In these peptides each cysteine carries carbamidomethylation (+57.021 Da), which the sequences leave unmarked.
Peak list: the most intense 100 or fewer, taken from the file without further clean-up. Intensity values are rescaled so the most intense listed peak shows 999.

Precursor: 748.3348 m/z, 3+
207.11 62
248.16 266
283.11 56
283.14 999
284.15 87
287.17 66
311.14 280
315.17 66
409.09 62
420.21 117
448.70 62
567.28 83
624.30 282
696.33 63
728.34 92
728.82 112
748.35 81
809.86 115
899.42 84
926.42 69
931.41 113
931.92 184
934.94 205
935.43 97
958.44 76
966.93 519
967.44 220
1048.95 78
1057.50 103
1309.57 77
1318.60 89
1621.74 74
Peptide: FYASGVYHNM[Oxidation]GNYVGFGDTK 0.99
Modified residues: oxidation on M10; Molecular formula: C102H139N25O31S; Matched intensity: 79%; Cleavages seen: 11 of 19; Protein's organism: Ramazzottius varieornatus
Labelled peaks: y2 at 248.16, y4 at 420.21, y5 at 567.28, y6 at 624.30, y10 at 1057.50, y12 at 1318.60, y13²⁺ at 728.34, y14²⁺ at 809.86, y17²⁺ at 931.41, y18²⁺ at 966.93, b2 at 311.14, b19²⁺ at 1048.95, y13-CH4SO²⁺ at 696.33, y17-CH4SO²⁺ at 899.42, y18-NH3²⁺ at 958.44, b17-H2O²⁺ at 931.92, a2 at 283.14, internal ASGV at 315.17, a2 M+1 at 284.15, y18²⁺ M+1 at 967.44

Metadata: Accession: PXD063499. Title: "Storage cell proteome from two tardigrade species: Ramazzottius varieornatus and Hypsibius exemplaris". The study covers Ramazzottius varieornatus and Hypsibius exemplaris. The sample: material: storage cells; treatment: starved 48 h. The digest was prepared with trypsin. Note that the data were acquired on Orbitrap Exploris 480 with HCD fragmentation.